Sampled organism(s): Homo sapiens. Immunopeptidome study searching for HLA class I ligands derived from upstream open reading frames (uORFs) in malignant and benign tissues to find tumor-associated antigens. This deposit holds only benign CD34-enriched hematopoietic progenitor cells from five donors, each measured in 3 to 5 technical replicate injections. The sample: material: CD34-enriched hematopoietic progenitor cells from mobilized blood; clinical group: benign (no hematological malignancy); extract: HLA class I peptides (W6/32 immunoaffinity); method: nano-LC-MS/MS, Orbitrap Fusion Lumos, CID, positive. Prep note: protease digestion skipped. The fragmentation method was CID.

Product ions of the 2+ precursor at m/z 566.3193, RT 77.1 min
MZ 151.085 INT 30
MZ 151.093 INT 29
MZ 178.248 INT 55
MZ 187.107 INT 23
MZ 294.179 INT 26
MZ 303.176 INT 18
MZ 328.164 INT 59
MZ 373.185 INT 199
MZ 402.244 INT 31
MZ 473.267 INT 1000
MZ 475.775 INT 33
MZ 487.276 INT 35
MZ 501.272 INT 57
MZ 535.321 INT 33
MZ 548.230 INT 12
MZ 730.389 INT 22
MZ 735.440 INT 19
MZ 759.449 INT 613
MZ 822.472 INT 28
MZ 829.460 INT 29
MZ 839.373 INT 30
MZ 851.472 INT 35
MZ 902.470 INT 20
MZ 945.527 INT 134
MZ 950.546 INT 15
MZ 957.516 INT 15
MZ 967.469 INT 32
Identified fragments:
- y2 +QR, 303.176
- y3 +V, 402.244
- y6 +PFL, 759.449
- y7 +W, 945.527
- y7^2+, 473.267
- b2 +SV, 187.107
- b3 +W, 373.185
- b6 +PFL, 730.389
- b7 +V, 829.460
- b8 +Q, 957.516
Top hit: SVWPFLVQR (0.99)
PTMs: none
Formula: C55H82N14O12
Calculated monoisotopic mass: 1130.6237 Da
Mass error: +0.3 ppm
Intensity explained: 79%
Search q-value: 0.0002
From protein: Phosphatidylinositol-3,5-bisphosphate 3-phosphatase MTMR8 (MTMR8, Q96EF0)
Residues: 458-466
Precursor neutral mass: 1130.624 Da
Order not shown by the fragments: S1-V2, P4-L6